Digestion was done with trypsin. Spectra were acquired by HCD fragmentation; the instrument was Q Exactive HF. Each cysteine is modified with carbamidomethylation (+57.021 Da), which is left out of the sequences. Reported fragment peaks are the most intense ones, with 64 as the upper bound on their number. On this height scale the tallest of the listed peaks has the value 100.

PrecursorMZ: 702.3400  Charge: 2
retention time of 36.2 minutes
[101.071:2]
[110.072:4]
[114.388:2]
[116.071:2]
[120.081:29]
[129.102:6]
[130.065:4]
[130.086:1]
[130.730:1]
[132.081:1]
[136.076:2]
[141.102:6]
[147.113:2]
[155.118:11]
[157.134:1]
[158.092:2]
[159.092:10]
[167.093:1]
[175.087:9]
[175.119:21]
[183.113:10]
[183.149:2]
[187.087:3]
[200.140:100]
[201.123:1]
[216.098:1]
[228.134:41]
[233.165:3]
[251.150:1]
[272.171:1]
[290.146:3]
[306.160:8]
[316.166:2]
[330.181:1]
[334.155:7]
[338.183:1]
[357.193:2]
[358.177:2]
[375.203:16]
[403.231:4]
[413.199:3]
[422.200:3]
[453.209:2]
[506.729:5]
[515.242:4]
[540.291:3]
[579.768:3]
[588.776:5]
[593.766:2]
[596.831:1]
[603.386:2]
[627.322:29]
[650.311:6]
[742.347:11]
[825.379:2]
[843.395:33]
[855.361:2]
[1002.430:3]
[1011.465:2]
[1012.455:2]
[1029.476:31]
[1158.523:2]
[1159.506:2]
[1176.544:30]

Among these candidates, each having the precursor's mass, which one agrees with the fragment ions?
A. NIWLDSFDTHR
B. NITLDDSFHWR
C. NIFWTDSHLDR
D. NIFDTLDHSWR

Pick C, NIFWTDSHLDR.

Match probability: 99%
Matched peaks:
110.07: H immonium
120.08: F immonium
158.09: y1-NH3
159.09: W immonium
175.12: y1
200.14: a2
228.13: b2
251.15: internal-HL
290.15: y2
306.16: internal-FW-CO
334.16: internal-FW
338.18: internal-SHL
357.19: b3-H2O
358.18: b3-NH3
375.20: b3
403.23: y3
413.20: y7-H2O 2+
422.20: y7 2+
453.21: internal-DSHL
506.73: y8-NH3 2+
515.24: y8 2+
540.29: y4
579.77: y9-H2O 2+
588.78: y9 2+
627.32: y5
742.35: y6
825.38: y7-H2O
843.40: y7
1011.47: y8-H2O
1012.46: y8-NH3
1029.48: y8
1176.54: y9